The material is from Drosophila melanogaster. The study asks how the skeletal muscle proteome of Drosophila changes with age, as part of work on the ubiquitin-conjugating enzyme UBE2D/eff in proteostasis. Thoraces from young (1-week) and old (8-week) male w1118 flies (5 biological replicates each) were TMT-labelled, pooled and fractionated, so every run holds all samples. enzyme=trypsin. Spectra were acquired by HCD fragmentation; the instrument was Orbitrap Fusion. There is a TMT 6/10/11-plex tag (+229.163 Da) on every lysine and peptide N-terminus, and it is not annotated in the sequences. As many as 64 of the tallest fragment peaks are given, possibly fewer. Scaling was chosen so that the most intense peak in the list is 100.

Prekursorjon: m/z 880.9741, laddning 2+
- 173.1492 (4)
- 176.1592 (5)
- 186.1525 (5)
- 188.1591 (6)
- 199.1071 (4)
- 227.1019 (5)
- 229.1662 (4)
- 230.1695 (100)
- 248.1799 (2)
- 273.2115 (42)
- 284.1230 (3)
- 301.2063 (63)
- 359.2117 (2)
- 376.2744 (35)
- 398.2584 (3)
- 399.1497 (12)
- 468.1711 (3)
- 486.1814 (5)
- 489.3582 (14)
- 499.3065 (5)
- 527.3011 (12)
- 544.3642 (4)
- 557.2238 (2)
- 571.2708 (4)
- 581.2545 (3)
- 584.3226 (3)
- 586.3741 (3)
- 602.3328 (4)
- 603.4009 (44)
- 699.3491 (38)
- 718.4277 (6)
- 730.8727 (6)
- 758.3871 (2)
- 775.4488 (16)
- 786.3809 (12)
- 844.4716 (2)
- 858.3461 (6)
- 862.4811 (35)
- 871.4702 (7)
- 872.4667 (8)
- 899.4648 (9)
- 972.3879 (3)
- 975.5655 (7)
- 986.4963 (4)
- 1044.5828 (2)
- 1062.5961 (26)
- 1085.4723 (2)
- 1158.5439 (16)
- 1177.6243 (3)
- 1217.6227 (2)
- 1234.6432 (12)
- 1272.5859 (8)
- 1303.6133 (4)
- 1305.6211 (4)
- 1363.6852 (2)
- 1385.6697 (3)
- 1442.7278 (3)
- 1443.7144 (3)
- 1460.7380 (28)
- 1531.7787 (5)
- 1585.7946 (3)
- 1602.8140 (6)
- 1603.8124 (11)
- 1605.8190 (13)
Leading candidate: APEGDSISGDNLK
Match confidence: very high
Monoisotopic mass: 1759.9358 Da | Cleavages seen: 12 of 12 | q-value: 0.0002
Ion assignments: {"y1": 376.2744, "y2": 489.3582, "y3": 603.4009, "y4": 718.4277, "y5": 775.4488, "y6": 862.4811, "y7": 975.5655, "y8": 1062.5961, "y9": 1177.6243, "y10": 1234.6432, "y11": 1363.6852, "y12": 1460.7380, "y12(2+)": 730.8727, "b1": 301.2063, "b2": 398.2584, "b3": 527.3011, "b4": 584.3226, "b5": 699.3491, "b6": 786.3809, "b7": 899.4648, "b8": 986.4963, "b10": 1158.5439, "b11": 1272.5859, "b12": 1385.6697, "y3-17": 586.3741, "y6-18": 844.4716, "y8-18": 1044.5828, "y10-17": 1217.6227, "y12-18": 1442.7278, "y12-17": 1443.7144, "a1": 273.2115, "a3": 499.3065, "a6": 758.3871, "a7": 871.4702, "prec-17(2+)": 872.4667, "int(PE-28)": 199.1071, "int(PE)": 227.1019, "int(PEG)": 284.1230, "int(PEGD)": 399.1497, "int(PEGDS)": 486.1814, "intact tag": 230.1695}